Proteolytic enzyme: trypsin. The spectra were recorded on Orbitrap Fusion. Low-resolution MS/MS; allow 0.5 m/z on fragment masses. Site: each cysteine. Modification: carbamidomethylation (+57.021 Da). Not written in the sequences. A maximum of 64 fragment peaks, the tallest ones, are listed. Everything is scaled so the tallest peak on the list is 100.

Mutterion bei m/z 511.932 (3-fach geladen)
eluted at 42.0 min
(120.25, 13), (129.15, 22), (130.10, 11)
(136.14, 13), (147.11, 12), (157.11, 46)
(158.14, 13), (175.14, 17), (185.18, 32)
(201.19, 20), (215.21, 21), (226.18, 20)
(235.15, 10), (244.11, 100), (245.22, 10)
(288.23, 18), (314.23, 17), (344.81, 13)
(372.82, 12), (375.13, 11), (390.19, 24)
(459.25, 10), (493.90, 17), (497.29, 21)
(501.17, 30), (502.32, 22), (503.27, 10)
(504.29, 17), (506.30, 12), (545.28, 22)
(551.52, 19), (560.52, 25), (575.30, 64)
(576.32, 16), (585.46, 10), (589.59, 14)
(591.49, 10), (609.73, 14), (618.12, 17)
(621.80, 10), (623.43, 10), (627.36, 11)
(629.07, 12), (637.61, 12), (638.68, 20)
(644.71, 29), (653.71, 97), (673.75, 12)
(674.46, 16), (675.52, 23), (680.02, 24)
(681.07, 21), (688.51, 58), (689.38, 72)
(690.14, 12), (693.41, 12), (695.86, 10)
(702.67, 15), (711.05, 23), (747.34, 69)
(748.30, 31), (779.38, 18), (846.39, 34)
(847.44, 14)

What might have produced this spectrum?
KGPAFMDVLAEMPK
Chance of being right: 99%

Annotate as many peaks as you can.
* 147.11 = y1
* 226.18 = y2-H2O
* 244.11 = y2
* 288.23 = y5(2+)
* 344.81 = y6(2+)
* 375.13 = y3
* 501.17 = b5
* 504.29 = y4
* 575.30 = y5
* 576.32 = y5 13C
* 688.51 = y6
* 747.34 = b7
* 748.30 = b7 13C
* 846.39 = b8
* 847.44 = b8 13C

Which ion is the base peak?
At m/z 244.11: y2, corresponding to the last 2 residues (PK), charge 1+.

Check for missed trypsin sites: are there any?
Missed cleavages: 1; C-terminal to K1.